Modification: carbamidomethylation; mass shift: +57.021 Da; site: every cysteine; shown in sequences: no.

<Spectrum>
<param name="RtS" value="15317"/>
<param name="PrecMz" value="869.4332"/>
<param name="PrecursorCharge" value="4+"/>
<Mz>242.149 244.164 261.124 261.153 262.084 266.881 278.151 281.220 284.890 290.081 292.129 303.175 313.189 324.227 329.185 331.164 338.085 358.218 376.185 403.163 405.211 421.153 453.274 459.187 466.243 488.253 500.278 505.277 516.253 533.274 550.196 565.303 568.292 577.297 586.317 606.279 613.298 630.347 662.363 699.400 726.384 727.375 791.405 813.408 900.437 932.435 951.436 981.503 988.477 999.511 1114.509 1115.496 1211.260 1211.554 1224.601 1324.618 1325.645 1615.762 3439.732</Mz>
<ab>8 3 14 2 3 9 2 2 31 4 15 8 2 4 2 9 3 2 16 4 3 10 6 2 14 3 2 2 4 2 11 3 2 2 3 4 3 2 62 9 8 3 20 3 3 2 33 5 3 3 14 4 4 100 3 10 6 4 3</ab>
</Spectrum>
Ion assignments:
303.175  y(2)
466.243  y(3)
565.303  y(4)
662.363  y(5)
791.405  y(6)
951.436  y(7)
1114.509  y(8)
1211.554  y(9)
606.279  y(9)²⁺
1324.618  y(10)
1615.762  y(13)
376.185  b(3)
586.317  b(5)
699.400  b(6)
988.477  b(8)
242.149  int(LQ)
261.124  int(PY)
262.084  int(EC-CO)
290.081  int(EC)
292.129  int(YQ)
313.189  int(ALQ)
324.227  int(PLL)
329.185  int(LQS)
403.163  int(LEC)
405.211  int(SGFL)
421.153  int(PYC)
453.274  int(PLLE)
488.253  int(PVYQ)
550.196  int(PYCE)
613.298  int(PLLEC)
726.384  int(PLLECL)
Leading candidate: DLFPLLECLSSVATALQSGFLPYCEPVYQR via the M+1 peak 0.80 / DLFPLLECLSSVATALQ(+0.98)SGFLPYCEPVYQR 0.10

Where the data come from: The origin of the sample is Homo sapiens. The sample: material: cell line; strain: JHOS4. For digestion, trypsin was used. How were the ions fragmented? By HCD.